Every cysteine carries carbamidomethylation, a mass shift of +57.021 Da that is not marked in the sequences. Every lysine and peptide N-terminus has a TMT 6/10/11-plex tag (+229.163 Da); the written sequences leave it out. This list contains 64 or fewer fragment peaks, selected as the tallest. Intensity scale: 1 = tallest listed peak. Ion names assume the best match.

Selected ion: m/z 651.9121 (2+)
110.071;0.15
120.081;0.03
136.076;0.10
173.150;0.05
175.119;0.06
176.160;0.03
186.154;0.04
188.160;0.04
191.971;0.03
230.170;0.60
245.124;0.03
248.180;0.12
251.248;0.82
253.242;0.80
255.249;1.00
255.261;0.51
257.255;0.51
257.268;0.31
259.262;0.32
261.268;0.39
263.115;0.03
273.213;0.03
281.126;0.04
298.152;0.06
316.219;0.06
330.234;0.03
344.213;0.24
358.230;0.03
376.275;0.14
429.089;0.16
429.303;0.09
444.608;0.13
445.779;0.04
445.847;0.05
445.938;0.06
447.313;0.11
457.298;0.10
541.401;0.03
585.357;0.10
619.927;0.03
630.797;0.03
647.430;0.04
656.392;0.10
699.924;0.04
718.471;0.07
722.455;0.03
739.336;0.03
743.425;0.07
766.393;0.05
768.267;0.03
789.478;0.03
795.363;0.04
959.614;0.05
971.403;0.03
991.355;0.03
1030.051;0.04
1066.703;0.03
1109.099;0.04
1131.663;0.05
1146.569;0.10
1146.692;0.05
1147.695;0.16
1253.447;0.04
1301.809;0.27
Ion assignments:
y1	376.275
y2	447.313
y4	647.430
y5	718.471
y7	959.614
b1	344.213
b2	457.298
b3	585.357
b4	656.392
b5	743.425
a1	316.219
a2	429.303
whole tag	230.170
Peptide: NIQASLAK (0.90)
Monoisotopic mass: 1301.8073 Da; Neutral mass: 1301.810 Da

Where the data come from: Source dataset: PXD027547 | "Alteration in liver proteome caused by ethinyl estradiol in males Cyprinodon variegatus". organism=Cyprinodon variegatus. Sample conditions: run type: fraction series; material: liver; sex: male; TMT mix: 5 ethinyl estradiol 100 ng/L pools and 5 solvent control (DMSO) pools; time: 7 days exposure. The peptides result from digestion with trypsin. The mass spectrometer was LTQ Orbitrap Elite.